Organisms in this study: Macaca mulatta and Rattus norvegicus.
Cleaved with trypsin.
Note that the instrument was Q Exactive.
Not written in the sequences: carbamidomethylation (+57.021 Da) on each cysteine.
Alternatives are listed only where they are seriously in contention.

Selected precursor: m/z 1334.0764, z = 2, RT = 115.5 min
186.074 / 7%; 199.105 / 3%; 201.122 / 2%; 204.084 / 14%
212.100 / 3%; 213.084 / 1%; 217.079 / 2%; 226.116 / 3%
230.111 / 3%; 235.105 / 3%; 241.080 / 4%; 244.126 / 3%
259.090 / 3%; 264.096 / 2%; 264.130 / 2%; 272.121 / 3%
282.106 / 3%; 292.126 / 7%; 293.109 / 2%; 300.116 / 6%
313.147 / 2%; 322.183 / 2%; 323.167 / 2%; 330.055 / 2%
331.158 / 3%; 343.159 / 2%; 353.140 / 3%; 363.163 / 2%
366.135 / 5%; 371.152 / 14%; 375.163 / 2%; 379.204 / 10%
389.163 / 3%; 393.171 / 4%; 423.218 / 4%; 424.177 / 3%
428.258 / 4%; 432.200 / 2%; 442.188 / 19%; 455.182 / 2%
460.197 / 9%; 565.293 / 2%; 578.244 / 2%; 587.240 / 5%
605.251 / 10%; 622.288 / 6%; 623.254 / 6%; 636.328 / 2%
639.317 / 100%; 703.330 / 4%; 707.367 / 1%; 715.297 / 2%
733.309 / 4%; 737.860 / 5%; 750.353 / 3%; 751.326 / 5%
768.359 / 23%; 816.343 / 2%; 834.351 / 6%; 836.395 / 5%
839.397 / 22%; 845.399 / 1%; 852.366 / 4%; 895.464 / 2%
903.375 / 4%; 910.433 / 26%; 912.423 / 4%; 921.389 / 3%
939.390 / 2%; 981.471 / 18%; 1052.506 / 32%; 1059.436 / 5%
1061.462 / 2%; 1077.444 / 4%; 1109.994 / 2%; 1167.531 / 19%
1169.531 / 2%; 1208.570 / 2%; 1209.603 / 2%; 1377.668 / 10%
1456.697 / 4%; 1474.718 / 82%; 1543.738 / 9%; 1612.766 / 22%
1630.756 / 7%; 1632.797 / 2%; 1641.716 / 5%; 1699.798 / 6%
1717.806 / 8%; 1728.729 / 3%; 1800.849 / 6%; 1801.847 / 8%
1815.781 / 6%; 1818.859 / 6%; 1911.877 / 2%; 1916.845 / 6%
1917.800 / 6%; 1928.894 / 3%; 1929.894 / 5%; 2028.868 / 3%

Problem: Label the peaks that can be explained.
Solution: {"212.100": "internal-QT-H2O", "217.079": "b2", "226.116": "internal-TAA-H2O", "230.111": "internal-QT", "235.105": "internal-AY", "244.126": "internal-TAA", "264.130": "internal-YQ-CO", "272.121": "internal-AAE", "292.126": "internal-YQ", "300.116": "b3-H2O", "322.183": "y2", "331.158": "internal-STAA", "343.159": "internal-AAAE", "363.163": "internal-AYQ", "371.152": "b4-H2O", "375.163": "internal-YQT-H2O", "379.204": "y3", "389.163": "b4", "393.171": "internal-YQT", "423.218": "internal-PPID", "442.188": "b5-H2O", "460.197": "b5", "565.293": "internal-PPIDAA", "605.251": "b6-H2O", "622.288": "y5-NH3", "623.254": "b6", "639.317": "y5", "733.309": "b7-H2O", "737.860": "y14++", "750.353": "y6-H2O", "751.326": "b7", "768.359": "y6", "834.351": "b8-H2O", "839.397": "y7", "852.366": "b8", "910.433": "y8", "921.389": "b9-H2O", "939.390": "b9", "981.471": "y9", "1052.506": "y10", "1167.531": "y11", "1377.668": "y13", "1456.697": "y14-H2O", "1474.718": "y14", "1543.738": "y15-H3PO4", "1630.756": "y16-H3PO4", "1641.716": "y15", "1717.806": "y17-H3PO4", "1728.729": "y16", "1815.781": "y17", "1818.859": "y18-H3PO4", "1916.845": "y18"}

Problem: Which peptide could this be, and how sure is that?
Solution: ESTAAYQTSSS(+79.97)PPIDAAAAEPYGFR
Match confidence: 0.90

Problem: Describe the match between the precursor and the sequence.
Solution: Theoretical m/z 1334.0842; mass error -5.8 ppm.